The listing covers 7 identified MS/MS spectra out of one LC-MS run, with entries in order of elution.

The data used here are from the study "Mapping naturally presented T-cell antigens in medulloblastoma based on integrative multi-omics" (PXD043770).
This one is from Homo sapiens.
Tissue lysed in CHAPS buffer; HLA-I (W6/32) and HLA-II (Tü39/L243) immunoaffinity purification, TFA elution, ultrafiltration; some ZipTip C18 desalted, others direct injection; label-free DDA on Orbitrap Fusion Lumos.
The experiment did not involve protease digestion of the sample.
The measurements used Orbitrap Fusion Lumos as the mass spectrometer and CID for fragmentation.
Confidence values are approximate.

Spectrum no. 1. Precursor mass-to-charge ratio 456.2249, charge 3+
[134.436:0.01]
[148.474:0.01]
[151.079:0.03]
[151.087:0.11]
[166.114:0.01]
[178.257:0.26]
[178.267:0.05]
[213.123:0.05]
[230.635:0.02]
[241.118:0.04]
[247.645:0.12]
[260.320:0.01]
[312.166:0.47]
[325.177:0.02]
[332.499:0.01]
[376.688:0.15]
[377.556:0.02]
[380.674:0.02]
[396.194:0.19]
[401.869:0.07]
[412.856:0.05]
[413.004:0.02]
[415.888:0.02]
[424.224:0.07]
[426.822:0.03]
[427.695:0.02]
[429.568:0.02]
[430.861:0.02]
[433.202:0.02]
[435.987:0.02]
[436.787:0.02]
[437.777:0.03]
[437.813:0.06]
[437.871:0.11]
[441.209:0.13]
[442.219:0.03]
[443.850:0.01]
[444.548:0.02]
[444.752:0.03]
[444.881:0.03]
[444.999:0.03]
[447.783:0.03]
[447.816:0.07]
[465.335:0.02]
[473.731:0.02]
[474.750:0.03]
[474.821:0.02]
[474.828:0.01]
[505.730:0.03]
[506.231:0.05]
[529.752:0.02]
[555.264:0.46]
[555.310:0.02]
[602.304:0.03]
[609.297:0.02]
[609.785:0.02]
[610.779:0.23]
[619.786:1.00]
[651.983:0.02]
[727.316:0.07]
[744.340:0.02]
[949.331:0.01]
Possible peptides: {"KEVEEEERRY": "99%"}
Mods: none; Matched intensity: 59%; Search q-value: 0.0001; Order not shown by the fragments: R8-Y10
Fragment matches: y3++ at 247.65, y4++ at 312.17, y5++ at 376.69, y6++ at 441.21, y7++ at 505.73, y8++ at 555.26, y9++ at 619.79, b6+ at 744.34, y9-H2O++ at 610.78, b2-NH3+ at 241.12, b6-NH3+ at 727.32

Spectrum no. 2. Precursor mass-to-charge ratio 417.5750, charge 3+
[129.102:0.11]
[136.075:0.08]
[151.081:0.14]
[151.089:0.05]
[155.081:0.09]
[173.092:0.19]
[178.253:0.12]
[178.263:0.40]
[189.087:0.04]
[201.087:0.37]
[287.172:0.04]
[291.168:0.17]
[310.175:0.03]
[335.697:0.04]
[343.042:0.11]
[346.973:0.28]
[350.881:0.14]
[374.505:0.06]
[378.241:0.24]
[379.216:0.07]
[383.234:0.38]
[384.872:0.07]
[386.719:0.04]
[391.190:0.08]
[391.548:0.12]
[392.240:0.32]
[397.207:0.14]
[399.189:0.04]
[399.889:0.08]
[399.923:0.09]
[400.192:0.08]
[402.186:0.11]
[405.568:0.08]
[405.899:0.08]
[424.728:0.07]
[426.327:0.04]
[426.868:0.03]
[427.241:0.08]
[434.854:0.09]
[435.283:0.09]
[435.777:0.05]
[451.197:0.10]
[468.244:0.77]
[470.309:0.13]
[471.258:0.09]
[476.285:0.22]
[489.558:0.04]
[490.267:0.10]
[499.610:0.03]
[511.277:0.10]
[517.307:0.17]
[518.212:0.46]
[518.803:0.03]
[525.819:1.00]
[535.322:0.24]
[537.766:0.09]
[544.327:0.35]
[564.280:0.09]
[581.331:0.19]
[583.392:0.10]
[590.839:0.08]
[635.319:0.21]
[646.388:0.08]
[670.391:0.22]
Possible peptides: {"AEVKNKIASKY": "99%"}
Mods: none; Matched intensity: 50%; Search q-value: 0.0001; Order not shown by the fragments: A1-E2, K4-K6
Fragment matches: y2+ at 310.18, y3+ at 397.21, y4+ at 468.24, y5+ at 581.33, y5++ at 291.17, y8++ at 476.29, y9++ at 525.82, y9+++ at 350.88, b2+ at 201.09, b6+ at 670.39, b6++ at 335.70, b7++ at 392.24, b10++ at 535.32, y9-NH3++ at 517.31, b7-H2O++ at 383.23, a2+ at 173.09, int. ASK at 287.17, int. VKNK at 470.31, int. EVKN at 471.26, immonium Y at 136.08

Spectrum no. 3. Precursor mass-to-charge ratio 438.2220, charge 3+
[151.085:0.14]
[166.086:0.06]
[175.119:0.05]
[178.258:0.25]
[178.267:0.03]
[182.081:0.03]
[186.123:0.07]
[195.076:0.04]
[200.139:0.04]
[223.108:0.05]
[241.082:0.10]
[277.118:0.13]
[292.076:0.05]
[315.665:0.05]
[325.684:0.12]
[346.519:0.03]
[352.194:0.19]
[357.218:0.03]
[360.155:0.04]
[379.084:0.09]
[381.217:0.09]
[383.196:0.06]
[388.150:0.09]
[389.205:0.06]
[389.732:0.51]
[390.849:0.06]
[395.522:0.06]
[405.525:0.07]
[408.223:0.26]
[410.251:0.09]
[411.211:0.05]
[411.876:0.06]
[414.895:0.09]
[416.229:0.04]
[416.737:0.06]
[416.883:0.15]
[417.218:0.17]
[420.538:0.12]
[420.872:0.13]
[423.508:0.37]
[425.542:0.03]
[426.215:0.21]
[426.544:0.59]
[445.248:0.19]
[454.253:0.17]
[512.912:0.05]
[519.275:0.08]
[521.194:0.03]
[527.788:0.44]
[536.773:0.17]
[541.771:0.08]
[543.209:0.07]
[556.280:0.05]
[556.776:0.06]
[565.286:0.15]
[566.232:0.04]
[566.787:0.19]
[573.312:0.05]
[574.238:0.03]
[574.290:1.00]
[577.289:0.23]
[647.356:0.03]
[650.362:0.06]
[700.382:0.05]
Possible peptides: {"EEFEKNKGKGF": "99%"}
Mods: none; Matched intensity: 48%; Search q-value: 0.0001; Order not shown by the fragments: N6-K7, G8-K9
Fragment matches: y1+ at 166.09, y2+ at 223.11, y4+ at 408.22, y6+ at 650.36, y6++ at 325.68, y7++ at 389.73, y8++ at 454.25, y9++ at 527.79, y9+++ at 352.19, b10++ at 574.29, y7-NH3++ at 381.22, y8-H2O++ at 445.25, y9-NH3++ at 519.28, b2-H2O+ at 241.08, b3-H2O+ at 388.15, b9-H2O++ at 536.77, b10-H2O++ at 565.29, int. KG at 186.12, int. EF at 277.12

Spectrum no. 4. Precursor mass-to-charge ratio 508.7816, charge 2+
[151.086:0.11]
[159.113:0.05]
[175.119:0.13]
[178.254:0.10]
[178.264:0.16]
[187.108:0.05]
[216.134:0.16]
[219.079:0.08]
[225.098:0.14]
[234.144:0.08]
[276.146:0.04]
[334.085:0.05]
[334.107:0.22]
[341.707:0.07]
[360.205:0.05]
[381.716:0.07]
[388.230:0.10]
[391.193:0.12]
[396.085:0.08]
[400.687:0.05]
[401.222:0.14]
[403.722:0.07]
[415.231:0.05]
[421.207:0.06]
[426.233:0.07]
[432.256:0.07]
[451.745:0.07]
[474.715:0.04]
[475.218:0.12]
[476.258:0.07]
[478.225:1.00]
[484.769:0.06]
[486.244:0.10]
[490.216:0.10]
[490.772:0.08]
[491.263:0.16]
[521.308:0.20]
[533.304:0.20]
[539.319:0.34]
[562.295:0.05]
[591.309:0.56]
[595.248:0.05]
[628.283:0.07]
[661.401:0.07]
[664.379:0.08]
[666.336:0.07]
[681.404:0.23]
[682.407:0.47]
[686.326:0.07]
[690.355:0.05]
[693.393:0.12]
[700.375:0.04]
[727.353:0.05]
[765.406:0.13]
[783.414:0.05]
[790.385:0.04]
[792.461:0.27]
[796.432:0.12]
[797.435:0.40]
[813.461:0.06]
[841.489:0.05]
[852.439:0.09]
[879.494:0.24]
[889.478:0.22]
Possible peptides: {"HSVFVNVSK": "99%"}
Mods: none; Matched intensity: 16%; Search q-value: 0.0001; Order not shown by the fragments: F4-V7, S8-K9
Fragment matches: y2+ at 234.14, y6+ at 693.39, y7+ at 792.46, y8+ at 879.49, b2+ at 225.10, b7+ at 783.41, y2-H2O+ at 216.13, b6-H2O+ at 666.34, b7-H2O+ at 765.41, b8-H2O+ at 852.44
Likely interfering peptide: AM[Oxidation]DPPVVNR (2+, m/z 507.76): y1+ at 175.12, b2+ at 219.08, b3+ at 334.11, y3+ at 388.23, y6+ at 681.40, y7+ at 796.43

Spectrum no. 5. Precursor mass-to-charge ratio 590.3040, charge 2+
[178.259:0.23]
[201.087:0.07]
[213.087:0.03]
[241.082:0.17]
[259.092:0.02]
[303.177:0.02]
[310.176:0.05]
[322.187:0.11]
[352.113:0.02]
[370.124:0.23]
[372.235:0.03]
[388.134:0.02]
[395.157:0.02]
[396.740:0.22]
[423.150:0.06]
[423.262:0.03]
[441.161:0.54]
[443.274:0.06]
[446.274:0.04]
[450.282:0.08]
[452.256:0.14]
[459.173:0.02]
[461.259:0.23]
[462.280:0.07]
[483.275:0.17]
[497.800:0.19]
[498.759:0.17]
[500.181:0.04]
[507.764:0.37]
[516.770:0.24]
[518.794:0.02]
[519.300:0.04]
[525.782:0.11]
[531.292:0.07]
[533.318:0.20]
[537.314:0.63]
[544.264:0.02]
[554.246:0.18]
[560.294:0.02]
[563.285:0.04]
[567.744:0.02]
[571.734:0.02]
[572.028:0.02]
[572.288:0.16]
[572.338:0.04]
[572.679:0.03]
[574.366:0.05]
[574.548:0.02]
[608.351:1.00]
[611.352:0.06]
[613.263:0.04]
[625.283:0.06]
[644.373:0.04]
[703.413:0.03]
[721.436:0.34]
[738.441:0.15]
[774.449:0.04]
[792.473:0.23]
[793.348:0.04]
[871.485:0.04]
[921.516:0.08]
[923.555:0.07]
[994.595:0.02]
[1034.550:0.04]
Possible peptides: {"EEEALASKRF": "99%"}
Mods: none; Matched intensity: 67%; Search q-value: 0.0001; Order not shown by the fragments: none
Fragment matches: y2+ at 322.19, y3+ at 450.28, y4+ at 537.31, y5+ at 608.35, y6+ at 721.44, y7+ at 792.47, y7++ at 396.74, y8+ at 921.52, y8++ at 461.26, y9++ at 525.78, b2+ at 259.09, b3+ at 388.13, b4+ at 459.17, b9++ at 507.76, y4-H2O+ at 519.30, y8-H2O++ at 452.26, b2-H2O+ at 241.08, b3-H2O+ at 370.12, b4-H2O+ at 441.16, b5-H2O+ at 554.25, b6-H2O+ at 625.28, b9-H2O++ at 498.76, int. EA at 201.09, int. SKR at 372.24, int. ASKR at 443.27
Likely interfering peptide: DAAGKTTILYK (2+, m/z 590.83): y2+ at 310.18, y3+ at 423.26, y6+ at 738.44, b9+ at 871.49, y8+ at 923.56, y9+ at 994.60, b10+ at 1034.55

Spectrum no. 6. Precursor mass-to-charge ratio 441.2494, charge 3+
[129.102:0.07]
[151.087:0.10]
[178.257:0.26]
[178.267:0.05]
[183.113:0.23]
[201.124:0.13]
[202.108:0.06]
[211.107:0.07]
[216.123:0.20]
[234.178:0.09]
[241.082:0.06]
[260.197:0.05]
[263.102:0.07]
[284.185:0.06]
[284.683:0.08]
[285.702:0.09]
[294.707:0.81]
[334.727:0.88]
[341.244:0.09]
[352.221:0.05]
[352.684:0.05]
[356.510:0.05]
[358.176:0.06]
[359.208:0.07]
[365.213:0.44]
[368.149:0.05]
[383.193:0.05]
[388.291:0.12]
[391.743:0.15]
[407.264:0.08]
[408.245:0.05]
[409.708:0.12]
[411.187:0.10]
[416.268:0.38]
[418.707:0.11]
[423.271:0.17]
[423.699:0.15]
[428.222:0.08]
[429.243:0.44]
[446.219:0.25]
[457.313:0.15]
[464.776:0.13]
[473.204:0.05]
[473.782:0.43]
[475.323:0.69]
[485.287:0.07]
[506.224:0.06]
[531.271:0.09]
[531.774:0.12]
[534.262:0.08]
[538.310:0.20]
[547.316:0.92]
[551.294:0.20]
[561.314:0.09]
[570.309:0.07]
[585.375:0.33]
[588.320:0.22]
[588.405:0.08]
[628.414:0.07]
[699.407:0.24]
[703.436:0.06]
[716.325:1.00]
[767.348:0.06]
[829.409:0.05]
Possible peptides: {"EVFDKDLSKLK": "99%"}
Mods: none; Matched intensity: 55%; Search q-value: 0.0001; Order not shown by the fragments: E1-V2
Fragment matches: y2+ at 260.20, y3+ at 388.29, y4+ at 475.32, y5+ at 588.41, y5++ at 294.71, y6+ at 703.44, y6++ at 352.22, y7++ at 416.27, y8++ at 473.78, y9++ at 547.32, y9+++ at 365.21, b9++ at 531.77, b10++ at 588.32, y1-H2O+ at 129.10, y4-H2O+ at 457.31, y5-H2O++ at 285.70, y7-H2O++ at 407.26, y8-H2O++ at 464.78, y9-H2O++ at 538.31, b2-H2O+ at 211.11, b3-H2O+ at 358.18, b4-H2O+ at 473.20, b6-H2O+ at 716.33, b7-H2O+ at 829.41, a2+ at 201.12, int. FD at 263.10, int. FDKD at 506.22

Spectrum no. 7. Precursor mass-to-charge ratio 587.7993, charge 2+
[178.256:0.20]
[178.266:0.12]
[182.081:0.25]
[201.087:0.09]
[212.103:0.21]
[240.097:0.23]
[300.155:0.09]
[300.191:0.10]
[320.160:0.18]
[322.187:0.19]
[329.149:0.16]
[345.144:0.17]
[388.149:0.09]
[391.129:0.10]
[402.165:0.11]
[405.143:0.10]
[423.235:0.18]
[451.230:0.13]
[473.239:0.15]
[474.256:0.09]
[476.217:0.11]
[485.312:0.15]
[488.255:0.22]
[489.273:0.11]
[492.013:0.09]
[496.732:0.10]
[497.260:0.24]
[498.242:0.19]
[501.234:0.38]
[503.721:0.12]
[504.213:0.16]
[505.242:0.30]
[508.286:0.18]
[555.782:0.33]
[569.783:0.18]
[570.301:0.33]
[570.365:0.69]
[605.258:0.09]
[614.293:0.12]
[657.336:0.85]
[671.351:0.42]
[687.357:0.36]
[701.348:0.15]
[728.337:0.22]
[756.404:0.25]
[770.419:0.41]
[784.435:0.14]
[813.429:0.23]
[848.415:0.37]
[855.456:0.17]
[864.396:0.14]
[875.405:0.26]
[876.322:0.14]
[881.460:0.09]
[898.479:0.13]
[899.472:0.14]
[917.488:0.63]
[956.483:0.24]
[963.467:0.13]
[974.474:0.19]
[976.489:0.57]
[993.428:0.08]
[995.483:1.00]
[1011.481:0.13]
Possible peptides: {"QEFIRVGYY": "99%"}
Mods: none; Matched intensity: 33%; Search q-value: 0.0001; Order not shown by the fragments: Q1-E2
Fragment matches: y1+ at 182.08, y2+ at 345.14, y3+ at 402.17, y4+ at 501.23, y5+ at 657.34, y6+ at 770.42, y7+ at 917.49, b8++ at 497.26, b2-H2O+ at 240.10, b3-NH3+ at 388.15, b6-NH3+ at 756.40, b7-NH3+ at 813.43, b8-NH3+ at 976.49, b8-H2O++ at 488.26, int. VGY at 320.16
Likely interfering peptide: AEVFNYREF (2+, m/z 587.78): b2+ at 201.09, b3+ at 300.16, y3+ at 451.23, y4+ at 614.29, y5+ at 728.34, y6+ at 875.41, y7+ at 974.47